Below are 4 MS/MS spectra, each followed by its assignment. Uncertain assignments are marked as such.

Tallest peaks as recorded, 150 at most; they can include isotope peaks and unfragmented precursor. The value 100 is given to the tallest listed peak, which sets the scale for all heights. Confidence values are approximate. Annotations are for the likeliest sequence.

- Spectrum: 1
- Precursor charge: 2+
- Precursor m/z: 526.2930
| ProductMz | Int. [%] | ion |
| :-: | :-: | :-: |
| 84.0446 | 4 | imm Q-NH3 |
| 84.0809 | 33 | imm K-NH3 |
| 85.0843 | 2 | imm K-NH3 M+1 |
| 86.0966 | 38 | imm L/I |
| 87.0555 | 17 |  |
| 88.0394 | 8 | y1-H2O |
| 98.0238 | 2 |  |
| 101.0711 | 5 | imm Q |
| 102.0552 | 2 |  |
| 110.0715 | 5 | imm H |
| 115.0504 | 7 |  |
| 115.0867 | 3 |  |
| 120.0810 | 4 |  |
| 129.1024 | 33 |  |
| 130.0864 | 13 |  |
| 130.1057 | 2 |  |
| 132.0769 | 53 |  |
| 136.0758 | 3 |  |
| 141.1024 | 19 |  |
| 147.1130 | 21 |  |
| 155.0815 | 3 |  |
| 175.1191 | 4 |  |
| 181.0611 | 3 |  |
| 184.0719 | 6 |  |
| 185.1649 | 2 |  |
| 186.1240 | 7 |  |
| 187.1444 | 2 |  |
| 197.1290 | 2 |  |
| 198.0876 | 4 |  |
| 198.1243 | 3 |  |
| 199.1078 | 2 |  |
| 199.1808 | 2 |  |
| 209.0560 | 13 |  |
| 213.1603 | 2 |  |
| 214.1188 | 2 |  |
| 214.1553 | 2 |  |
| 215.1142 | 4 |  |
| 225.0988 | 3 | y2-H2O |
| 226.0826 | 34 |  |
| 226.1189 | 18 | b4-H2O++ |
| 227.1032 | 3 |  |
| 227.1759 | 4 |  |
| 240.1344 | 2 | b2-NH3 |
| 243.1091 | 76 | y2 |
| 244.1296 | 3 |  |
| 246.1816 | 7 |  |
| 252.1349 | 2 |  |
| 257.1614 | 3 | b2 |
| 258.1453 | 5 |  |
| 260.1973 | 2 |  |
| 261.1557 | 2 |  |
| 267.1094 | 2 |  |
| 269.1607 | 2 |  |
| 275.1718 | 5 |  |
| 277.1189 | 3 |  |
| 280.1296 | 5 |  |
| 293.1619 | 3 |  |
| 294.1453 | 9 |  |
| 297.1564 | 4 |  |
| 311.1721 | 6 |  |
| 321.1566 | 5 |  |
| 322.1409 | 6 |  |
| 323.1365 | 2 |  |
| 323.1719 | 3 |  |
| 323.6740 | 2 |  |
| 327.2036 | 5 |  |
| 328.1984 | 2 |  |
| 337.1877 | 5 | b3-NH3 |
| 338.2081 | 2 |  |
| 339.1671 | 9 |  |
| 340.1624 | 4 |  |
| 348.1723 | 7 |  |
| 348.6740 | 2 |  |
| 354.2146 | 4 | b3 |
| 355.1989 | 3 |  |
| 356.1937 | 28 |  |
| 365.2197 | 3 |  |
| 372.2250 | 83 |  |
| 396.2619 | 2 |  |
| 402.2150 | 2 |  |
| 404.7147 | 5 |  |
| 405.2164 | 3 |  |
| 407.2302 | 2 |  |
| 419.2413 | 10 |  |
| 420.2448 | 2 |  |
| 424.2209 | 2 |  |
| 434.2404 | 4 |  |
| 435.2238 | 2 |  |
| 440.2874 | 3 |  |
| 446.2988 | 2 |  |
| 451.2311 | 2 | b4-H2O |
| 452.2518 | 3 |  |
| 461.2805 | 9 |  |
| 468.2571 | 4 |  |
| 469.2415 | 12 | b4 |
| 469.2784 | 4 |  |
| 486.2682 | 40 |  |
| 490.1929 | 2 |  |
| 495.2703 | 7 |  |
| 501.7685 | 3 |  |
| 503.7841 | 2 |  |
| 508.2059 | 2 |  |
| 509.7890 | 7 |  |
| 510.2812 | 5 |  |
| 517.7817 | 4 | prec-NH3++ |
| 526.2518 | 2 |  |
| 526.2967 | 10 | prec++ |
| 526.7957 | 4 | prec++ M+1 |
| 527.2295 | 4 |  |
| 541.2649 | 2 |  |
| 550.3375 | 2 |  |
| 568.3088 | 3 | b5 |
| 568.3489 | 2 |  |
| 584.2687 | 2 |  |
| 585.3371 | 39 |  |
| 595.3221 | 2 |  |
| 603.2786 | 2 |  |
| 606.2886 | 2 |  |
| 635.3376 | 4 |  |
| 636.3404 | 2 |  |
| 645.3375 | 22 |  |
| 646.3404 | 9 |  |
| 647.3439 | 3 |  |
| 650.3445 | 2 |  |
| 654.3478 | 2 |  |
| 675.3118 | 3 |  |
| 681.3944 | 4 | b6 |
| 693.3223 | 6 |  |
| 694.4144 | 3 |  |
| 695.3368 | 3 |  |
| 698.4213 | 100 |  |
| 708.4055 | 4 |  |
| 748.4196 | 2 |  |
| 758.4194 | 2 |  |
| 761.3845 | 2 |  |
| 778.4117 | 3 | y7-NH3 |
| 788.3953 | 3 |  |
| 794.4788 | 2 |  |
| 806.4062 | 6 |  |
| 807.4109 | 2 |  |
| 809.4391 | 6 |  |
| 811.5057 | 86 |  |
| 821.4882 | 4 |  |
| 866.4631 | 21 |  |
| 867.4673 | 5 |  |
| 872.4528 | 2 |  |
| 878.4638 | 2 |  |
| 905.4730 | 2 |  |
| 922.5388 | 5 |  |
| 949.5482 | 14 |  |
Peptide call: KQPN[+0.9840]VIKHS
Reliability: 80%
Lower-ranked matches: KQ[+0.9840]PNVIKHS (5%)

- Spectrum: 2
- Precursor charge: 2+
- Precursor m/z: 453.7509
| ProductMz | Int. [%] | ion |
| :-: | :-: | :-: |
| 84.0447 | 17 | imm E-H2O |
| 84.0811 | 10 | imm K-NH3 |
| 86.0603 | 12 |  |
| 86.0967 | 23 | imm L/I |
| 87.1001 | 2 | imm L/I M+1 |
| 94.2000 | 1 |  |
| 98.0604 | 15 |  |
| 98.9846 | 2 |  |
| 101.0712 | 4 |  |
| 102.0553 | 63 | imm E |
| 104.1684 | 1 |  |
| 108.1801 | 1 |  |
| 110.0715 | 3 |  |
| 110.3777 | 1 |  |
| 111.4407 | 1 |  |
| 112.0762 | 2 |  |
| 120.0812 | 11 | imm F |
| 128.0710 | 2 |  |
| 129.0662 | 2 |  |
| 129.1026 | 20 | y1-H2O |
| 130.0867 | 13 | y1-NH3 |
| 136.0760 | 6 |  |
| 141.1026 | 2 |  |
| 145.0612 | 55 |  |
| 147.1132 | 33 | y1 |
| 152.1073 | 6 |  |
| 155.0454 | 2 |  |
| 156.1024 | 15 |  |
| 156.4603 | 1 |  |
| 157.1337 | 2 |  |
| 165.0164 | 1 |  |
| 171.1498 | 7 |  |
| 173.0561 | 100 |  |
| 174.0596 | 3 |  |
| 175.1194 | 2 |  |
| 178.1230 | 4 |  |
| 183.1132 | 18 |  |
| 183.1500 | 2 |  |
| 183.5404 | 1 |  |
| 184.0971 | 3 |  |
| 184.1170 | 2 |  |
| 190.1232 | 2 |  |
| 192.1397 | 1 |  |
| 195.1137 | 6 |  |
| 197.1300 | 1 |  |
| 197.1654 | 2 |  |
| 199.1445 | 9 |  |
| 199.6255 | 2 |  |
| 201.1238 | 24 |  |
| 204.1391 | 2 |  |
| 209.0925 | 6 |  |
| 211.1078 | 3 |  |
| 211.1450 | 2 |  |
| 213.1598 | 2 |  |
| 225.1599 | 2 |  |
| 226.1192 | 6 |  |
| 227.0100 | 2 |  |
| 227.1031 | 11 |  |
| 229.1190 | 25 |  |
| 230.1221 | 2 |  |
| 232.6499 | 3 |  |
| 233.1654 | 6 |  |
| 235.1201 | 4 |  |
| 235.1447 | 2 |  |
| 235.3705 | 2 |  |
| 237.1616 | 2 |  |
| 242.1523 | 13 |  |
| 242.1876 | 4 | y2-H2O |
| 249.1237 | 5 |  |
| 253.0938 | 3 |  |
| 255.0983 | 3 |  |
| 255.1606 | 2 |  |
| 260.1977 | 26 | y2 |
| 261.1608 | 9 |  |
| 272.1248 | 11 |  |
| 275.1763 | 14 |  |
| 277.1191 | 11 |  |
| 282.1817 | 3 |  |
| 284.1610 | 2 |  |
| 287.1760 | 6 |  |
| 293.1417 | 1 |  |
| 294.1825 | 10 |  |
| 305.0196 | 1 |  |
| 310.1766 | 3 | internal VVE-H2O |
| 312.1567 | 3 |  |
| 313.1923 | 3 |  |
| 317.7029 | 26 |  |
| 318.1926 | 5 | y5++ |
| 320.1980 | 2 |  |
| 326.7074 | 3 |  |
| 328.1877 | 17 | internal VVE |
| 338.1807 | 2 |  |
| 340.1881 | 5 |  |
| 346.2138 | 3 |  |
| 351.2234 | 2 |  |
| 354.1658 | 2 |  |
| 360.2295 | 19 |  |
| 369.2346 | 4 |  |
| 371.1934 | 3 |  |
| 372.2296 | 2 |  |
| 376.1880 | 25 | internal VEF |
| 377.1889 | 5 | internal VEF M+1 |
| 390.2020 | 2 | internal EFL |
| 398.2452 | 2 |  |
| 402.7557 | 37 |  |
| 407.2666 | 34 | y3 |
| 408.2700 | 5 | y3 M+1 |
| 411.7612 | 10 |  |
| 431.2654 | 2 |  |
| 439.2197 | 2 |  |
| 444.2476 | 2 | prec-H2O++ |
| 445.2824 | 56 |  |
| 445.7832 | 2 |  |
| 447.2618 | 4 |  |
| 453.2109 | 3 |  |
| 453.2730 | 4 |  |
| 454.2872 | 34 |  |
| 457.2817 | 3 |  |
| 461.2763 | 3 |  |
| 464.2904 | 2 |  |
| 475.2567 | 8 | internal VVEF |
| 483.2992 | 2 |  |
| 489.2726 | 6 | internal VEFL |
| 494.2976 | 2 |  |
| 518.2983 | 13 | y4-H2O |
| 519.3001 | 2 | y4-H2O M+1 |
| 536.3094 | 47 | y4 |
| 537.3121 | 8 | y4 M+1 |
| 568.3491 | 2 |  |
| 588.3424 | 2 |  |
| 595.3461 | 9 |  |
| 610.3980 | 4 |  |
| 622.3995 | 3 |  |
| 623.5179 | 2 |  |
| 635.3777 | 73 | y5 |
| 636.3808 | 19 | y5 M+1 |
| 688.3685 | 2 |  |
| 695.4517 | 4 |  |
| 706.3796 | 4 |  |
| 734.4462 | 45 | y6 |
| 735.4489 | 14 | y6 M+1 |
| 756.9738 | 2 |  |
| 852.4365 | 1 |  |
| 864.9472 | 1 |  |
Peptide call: [+42.0106]-EVVEFLK picked at isotope +1
Reliability: 90%
Lower-ranked matches: nothing close
Elemental formula: C43H68N8O13 | Theoretical neutral mass: 904.4906 Da

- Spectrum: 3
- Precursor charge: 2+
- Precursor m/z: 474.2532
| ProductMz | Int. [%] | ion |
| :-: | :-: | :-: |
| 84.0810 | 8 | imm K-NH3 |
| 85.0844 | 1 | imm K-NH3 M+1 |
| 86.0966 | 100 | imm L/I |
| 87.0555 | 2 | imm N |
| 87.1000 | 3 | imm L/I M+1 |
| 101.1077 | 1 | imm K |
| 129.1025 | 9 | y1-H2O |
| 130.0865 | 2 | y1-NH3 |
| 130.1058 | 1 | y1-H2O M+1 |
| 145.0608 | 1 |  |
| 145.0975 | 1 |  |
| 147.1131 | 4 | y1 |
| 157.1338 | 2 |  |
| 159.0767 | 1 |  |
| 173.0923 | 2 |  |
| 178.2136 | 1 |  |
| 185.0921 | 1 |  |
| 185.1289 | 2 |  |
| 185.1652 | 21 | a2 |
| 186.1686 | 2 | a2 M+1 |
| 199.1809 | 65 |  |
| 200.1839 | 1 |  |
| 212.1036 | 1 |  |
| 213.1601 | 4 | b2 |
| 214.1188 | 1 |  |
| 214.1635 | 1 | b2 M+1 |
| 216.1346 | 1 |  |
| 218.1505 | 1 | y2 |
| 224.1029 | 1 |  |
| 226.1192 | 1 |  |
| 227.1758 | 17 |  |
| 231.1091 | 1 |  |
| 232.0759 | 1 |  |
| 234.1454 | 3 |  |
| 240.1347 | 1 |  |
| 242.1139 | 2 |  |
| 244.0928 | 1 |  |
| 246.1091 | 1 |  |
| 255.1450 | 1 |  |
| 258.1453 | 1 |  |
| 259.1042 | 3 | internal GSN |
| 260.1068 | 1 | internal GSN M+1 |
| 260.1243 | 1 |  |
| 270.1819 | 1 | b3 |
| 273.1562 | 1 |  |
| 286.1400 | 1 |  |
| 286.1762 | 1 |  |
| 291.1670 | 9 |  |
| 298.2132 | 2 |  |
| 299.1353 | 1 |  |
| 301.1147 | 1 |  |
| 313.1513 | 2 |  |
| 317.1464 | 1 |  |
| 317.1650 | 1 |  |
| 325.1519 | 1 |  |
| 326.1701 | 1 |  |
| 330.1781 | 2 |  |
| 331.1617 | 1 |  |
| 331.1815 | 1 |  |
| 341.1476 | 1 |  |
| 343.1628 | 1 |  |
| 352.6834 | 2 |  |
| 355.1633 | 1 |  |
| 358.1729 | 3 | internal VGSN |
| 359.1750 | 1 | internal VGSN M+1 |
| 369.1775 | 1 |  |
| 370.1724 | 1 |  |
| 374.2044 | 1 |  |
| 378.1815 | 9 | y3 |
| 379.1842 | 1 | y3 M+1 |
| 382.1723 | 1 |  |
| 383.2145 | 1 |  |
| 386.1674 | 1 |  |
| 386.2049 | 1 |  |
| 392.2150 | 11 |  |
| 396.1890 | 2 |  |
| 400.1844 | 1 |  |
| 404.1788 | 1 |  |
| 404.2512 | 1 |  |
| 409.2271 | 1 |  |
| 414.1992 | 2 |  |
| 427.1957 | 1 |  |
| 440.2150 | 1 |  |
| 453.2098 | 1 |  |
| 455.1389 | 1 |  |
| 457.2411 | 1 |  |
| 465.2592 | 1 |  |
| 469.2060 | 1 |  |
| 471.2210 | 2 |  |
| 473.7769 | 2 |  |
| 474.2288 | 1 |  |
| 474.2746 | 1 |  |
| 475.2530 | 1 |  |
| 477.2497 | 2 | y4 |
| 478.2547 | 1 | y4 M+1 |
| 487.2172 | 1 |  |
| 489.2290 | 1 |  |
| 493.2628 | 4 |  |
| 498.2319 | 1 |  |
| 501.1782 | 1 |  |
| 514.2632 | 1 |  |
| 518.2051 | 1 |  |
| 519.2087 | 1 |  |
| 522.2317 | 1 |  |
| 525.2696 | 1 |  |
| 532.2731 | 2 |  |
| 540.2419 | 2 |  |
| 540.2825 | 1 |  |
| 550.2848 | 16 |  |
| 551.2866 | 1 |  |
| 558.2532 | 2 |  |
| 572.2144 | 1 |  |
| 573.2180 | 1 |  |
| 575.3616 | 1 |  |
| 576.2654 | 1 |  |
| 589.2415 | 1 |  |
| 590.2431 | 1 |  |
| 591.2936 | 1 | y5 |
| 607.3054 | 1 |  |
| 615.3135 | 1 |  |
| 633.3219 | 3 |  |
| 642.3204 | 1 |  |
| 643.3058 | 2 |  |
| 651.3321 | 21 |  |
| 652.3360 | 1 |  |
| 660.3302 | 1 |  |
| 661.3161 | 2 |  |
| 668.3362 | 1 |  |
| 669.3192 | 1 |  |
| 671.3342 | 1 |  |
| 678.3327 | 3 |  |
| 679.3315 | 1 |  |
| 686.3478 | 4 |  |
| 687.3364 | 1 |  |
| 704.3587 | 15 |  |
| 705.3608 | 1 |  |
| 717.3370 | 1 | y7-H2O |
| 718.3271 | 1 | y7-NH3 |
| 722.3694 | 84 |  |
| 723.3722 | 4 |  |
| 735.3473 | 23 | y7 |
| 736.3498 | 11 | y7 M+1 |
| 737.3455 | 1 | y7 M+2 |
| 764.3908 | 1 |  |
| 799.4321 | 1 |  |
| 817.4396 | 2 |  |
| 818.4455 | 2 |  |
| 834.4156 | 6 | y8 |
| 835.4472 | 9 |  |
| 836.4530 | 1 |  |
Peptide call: IVGSNVC[+57.0215]AK
Reliability: 99%
Lower-ranked matches: nothing close
Elemental formula: C39H70N12O13S | Theoretical neutral mass: 946.4906 Da

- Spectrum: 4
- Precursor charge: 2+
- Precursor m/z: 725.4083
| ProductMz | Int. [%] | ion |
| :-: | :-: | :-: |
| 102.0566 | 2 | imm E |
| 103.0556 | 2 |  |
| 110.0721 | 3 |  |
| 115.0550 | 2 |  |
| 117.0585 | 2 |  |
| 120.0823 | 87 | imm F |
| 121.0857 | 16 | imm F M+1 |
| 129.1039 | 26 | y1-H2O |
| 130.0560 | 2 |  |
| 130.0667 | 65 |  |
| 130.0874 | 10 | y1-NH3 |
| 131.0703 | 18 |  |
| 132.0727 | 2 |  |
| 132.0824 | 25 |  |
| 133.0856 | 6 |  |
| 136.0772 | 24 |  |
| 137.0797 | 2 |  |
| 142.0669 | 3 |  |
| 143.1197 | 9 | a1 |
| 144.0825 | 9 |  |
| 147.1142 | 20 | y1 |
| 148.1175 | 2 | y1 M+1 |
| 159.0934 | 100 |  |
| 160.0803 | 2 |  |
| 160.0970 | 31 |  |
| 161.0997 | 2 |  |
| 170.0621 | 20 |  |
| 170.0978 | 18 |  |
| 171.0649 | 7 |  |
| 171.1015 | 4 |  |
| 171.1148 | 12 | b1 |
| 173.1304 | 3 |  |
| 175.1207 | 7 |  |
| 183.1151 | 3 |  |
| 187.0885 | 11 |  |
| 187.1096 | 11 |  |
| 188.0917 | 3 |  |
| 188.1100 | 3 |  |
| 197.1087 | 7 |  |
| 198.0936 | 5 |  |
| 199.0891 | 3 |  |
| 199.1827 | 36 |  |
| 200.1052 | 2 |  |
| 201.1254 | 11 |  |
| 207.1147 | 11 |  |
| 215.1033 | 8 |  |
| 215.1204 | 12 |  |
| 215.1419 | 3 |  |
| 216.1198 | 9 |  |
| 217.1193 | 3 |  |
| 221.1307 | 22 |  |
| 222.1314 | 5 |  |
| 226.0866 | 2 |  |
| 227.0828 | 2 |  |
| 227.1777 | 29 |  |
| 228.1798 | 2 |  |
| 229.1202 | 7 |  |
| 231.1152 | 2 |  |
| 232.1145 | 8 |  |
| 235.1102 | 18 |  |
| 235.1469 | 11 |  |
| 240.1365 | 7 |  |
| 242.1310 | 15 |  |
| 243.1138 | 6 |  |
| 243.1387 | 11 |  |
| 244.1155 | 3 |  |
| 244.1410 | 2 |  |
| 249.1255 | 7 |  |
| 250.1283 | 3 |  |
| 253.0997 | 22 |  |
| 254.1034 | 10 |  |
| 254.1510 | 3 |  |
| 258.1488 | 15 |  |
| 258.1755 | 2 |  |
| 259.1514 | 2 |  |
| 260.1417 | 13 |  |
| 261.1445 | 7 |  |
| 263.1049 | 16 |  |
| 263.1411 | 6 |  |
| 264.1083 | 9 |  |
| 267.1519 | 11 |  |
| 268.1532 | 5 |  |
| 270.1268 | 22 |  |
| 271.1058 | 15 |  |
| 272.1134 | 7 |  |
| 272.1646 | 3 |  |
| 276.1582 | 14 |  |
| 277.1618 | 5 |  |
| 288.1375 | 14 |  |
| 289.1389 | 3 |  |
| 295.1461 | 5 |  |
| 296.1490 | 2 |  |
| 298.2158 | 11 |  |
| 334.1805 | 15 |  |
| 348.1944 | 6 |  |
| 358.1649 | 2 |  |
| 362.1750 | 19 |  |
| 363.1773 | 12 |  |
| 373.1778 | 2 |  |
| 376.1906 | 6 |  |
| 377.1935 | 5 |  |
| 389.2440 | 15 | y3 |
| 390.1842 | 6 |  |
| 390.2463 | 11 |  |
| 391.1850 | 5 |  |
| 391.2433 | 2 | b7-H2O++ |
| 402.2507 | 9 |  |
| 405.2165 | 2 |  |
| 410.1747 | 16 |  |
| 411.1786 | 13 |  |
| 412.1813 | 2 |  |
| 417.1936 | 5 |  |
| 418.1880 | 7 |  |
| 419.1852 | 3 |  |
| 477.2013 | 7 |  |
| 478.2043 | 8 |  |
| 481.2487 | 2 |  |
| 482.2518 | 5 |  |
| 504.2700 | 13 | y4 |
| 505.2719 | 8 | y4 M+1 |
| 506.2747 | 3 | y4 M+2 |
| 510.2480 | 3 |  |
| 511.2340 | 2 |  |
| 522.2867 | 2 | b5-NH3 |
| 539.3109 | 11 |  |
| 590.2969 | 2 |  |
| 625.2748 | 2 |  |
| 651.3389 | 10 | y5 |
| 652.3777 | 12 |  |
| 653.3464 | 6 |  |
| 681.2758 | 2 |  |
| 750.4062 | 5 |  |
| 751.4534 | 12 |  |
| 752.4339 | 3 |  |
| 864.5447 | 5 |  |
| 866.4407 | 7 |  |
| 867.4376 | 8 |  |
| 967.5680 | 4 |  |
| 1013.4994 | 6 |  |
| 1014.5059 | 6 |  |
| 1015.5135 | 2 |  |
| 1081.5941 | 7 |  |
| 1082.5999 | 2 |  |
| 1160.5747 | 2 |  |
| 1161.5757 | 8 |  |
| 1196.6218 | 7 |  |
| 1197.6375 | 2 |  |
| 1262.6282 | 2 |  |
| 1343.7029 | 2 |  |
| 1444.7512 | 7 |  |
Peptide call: [+42.0106]-KAPSLFIFDEIK
Reliability: 80%
Lower-ranked matches: [+42.0106]-KAPSLFIFDIEK (15%)

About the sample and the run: This sample is of Borreliella burgdorferi origin.